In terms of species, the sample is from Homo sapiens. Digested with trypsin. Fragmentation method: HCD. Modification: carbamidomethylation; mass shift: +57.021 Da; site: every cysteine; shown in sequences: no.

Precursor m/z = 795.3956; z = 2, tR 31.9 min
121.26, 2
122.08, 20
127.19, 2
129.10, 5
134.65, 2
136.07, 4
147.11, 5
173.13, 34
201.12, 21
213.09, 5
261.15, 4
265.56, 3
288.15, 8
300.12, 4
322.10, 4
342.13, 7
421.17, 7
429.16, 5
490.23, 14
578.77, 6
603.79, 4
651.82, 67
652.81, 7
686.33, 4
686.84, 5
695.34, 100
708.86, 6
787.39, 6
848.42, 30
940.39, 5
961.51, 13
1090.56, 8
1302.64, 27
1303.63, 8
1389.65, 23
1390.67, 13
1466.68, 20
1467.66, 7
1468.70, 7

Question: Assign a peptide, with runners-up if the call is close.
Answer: TVSPDEITTRPMDK (very strong)

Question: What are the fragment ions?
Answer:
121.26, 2 [?]
122.08, 20 [?]
127.19, 2 [?]
129.10, 5 [y1-H2O]
134.65, 2 [?]
136.07, 4 [?]
147.11, 5 [y1]
173.13, 34 [a2]
201.12, 21 [b2]
213.09, 5 [PD internal]
261.15, 4 [?]
265.56, 3 [?]
288.15, 8 [b3]
300.12, 4 [SPD internal]
322.10, 4 [?]
342.13, 7 [PDE internal]
421.17, 7 [?]
429.16, 5 [SPDE internal]
490.23, 14 [y4]
578.77, 6 [?]
603.79, 4 [?]
651.82, 67 [y11²⁺]
652.81, 7 [?]
686.33, 4 [y12-H2O²⁺]
686.84, 5 [?]
695.34, 100 [y12²⁺]
708.86, 6 [?]
787.39, 6 [?]
848.42, 30 [y7]
940.39, 5 [?]
961.51, 13 [y8]
1090.56, 8 [y9]
1302.64, 27 [y11]
1303.63, 8 [?]
1389.65, 23 [y12]
1390.67, 13 [?]
1466.68, 20 [?]
1467.66, 7 [?]
1468.70, 7 [?]